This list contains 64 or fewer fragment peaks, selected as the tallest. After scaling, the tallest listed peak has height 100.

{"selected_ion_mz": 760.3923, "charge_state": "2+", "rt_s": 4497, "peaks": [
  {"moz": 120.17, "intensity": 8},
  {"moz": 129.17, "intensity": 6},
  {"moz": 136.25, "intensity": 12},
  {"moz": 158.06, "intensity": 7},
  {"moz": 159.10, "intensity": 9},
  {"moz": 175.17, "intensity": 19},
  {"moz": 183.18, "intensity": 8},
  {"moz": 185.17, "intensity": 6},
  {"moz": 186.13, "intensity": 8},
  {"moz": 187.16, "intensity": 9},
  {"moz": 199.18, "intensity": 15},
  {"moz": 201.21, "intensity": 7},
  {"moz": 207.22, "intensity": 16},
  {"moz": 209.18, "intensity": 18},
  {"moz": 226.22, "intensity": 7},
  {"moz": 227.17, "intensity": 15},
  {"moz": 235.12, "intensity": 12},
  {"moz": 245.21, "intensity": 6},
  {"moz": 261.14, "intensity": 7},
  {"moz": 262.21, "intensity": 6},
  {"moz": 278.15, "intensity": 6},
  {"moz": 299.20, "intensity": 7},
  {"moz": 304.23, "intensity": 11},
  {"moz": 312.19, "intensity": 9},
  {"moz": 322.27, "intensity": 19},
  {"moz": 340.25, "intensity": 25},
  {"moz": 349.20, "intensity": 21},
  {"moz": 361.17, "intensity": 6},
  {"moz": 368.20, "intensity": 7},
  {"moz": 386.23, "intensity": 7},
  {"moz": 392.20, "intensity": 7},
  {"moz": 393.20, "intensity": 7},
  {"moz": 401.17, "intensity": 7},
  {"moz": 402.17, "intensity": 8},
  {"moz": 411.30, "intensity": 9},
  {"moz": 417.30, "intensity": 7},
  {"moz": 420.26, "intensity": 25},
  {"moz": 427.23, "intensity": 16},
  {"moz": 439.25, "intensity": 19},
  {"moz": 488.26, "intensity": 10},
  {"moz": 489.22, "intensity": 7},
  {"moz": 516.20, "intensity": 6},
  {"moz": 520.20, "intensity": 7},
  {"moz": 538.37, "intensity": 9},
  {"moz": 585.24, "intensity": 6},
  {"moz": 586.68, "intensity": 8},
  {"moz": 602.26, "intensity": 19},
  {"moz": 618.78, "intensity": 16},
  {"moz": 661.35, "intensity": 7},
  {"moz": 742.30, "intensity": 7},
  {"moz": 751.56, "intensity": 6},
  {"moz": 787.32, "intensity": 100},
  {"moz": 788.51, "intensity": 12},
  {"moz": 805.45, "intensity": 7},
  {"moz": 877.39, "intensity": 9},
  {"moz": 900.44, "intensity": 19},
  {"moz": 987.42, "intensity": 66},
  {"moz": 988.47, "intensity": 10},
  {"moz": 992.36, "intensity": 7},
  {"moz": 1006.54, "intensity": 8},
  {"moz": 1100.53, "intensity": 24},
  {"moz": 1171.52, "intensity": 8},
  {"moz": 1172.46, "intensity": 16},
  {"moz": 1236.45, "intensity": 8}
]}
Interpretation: SFNALSLPGLSEER
Chance of being right: 99%
Elemental formula: C66H106N18O23
Mass error: +1.5 ppm
Share of listed intensity explained: 50%
Cleavages seen: 9 of 13
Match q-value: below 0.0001
Observed mass: 1518.770 Da
Order not shown by the fragments: S1-F2, P8-L10, S11-E12
Identified fragments: 120.17 [imm(F)] | 158.06 [y1-NH3] | 175.17 [y1] | 207.22 [a2] | 235.12 [b2] | 304.23 [y2] | 349.20 [b3] | 392.20 [a4] | 402.17 [b4-H2O] | 420.26 [b4] | 516.20 [b5-NH3] | 520.20 [y4] | 602.26 [b6-H2O] | 751.56 [p-H2O^2] | 787.32 [y7] | 788.51 [y7+i] | 900.44 [y8] | 987.42 [y9] | 988.47 [y9+i] | 1100.53 [y10] | 1171.52 [y11]

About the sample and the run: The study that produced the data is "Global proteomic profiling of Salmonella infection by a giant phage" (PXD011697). Species of origin: Salmonella phage SPN3US. The sample: material: cells; medium: M9CA medium with glucose. Protein cleavage by trypsin. Instrument used: Orbitrap Fusion Lumos. Fragments were measured at unit resolution, so match them within 0.5 m/z.